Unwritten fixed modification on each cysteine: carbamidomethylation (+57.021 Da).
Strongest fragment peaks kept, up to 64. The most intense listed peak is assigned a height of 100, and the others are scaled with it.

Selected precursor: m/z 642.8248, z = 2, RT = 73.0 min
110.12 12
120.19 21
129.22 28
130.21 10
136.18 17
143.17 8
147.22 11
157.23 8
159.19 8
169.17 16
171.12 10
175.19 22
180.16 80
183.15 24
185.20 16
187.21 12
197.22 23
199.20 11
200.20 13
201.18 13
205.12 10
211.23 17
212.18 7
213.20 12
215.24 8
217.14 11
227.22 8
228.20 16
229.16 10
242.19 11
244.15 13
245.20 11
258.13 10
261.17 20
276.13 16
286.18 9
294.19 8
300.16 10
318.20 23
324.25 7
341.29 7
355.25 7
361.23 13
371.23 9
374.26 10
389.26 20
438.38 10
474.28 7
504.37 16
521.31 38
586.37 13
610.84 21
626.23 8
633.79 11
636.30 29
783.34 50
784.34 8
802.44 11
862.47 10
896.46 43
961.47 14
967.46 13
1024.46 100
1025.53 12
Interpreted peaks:
* 175.19 = y1 +R
* 374.26 = y3 +AQ
* 521.31 = y4 +F
* 636.30 = y5 +D
* 783.34 = y6 +F
* 896.46 = y7 +L
* 967.46 = y8 +A
* 1024.46 = y9 +G
* 586.37 = y10^2+ +M(+15.99)
* 261.17 = b2 +LM(+15.99)
* 318.20 = b3 +G
* 389.26 = b4 +A
* 286.18 = y2-NH3
* 300.16 = b3-H2O
* 371.23 = b4-H2O
* 361.23 = a4
* 474.28 = a5
* 633.79 = precursor-H2O^2+
* 120.19 = imm(F)
* 784.34 = y6 isotope
* 1025.53 = y9 isotope
Putative IDs: {"LM(+15.99)GALFDFAQR": "almost certain, 99%"}
Formula: C58H89N15O16S | Theoretical neutral mass: 1283.6332 Da | Mass error: +1.4 ppm | Intensity explained: 44% | Bonds covered: 9 of 10 | Protein's organism: Salmonella phage | Neutral mass: 1283.635 Da

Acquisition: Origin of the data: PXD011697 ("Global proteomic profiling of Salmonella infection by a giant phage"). Sample species: Salmonella phage SPN3US. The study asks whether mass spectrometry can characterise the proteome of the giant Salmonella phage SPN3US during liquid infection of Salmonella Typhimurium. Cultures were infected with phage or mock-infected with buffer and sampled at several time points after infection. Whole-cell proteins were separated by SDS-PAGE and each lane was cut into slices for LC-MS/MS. The sample: material: cells; medium: M9CA medium with glucose. Cleavage enzyme: trypsin. What were the spectra measured on? Orbitrap Fusion Lumos. Fragment masses are of low resolution, good to about 0.5 m/z.